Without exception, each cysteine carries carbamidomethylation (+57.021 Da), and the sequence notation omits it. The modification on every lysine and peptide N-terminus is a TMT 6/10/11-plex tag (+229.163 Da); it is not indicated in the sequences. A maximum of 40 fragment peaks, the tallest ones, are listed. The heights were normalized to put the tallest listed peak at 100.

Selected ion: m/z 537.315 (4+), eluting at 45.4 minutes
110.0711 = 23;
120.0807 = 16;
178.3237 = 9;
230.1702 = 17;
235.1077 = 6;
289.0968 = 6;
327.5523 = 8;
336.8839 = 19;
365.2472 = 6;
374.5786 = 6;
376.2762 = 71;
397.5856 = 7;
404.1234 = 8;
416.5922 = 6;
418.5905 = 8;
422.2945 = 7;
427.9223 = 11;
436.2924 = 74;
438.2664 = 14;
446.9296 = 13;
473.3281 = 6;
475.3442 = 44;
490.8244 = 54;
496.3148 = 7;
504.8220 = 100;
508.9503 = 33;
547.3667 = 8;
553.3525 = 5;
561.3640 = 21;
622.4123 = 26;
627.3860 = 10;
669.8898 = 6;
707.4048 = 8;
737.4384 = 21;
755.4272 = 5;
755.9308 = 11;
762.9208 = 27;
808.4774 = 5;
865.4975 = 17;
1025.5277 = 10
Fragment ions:
y1 +K	376.2762
y2 +V	475.3442
y3 +F	622.4123
y4 +D	737.4384
y5 +A	808.4774
y6 +G	865.4975
y7 +C	1025.5277
b4++	436.2924
b5++ +H	504.8220
b5+++	336.8839
b6++ +L	561.3640
b6+++	374.5786
b7+++ +C	427.9223
b8++ +G	669.8898
b8+++	446.9296
b10++ +AD	762.9208
b10+++	508.9503
int. CGA	289.0968
int. CGAD	404.1234
immonium H	110.0711
immonium F	120.0807
whole tag	230.1702
Proposed peptide: GKLNHLCGADFVK, firm
Modifications: only the fixed ones; Matched intensity: 76%; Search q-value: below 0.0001; Protein's organism: Homo sapiens; Observed mass: 2145.231 Da

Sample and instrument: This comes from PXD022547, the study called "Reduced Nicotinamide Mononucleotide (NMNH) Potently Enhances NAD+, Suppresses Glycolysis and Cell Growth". Sample organism: Homo sapiens. Sample details: material: cultured cells. Digestion of the proteins employed trypsin. The mass spectrometer used was Orbitrap Fusion Lumos, with HCD as the fragmentation method.